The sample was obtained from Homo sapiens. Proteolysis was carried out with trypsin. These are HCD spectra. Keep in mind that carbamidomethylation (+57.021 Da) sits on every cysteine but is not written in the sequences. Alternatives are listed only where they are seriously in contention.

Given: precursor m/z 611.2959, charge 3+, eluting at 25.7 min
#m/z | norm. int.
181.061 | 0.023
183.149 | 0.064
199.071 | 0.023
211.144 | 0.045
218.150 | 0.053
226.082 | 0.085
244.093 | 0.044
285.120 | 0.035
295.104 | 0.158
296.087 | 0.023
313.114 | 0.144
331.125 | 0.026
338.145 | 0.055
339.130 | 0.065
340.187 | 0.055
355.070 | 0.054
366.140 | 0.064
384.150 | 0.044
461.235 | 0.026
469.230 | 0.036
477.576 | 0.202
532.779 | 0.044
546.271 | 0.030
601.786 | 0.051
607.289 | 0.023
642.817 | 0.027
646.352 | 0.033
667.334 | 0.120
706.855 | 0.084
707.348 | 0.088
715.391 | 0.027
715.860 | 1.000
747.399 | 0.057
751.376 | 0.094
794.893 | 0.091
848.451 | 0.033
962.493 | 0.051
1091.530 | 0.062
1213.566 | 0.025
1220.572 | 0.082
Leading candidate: ENSAPLEENTTGKNEAK [99%]
Modified residues: none
Elemental formula: C74H122N22O32
Calculated mass: 1830.8595 Da
Mass error: +3.4 ppm
Matched intensity: 75%
Backbone bonds with an ion: 12 of 16
Protein: Zinc finger protein 131 (ZNF131, P52739)
Observed mass: 1830.866 Da
Explained peaks: int(PL-CO) at 183.15, int(PL) at 211.14, y2 at 218.15, b2-H2O at 226.08, b2 at 244.09, b3-H2O at 313.11, b3 at 331.13, int(PLE) at 340.19, b4-H2O at 384.15, y4 at 461.24, int(PLEE) at 469.23, y10^2 at 546.27, y11-H2O^2 at 601.79, y6 at 646.35, y12^2 at 667.33, y13-H2O^2 at 706.86, y13-NH3^2 at 707.35, y13^2 at 715.86, y7 at 747.40, y14^2 at 751.38, y15^2 at 794.89, y8 at 848.45, y9 at 962.49, y10 at 1091.53, y11 at 1220.57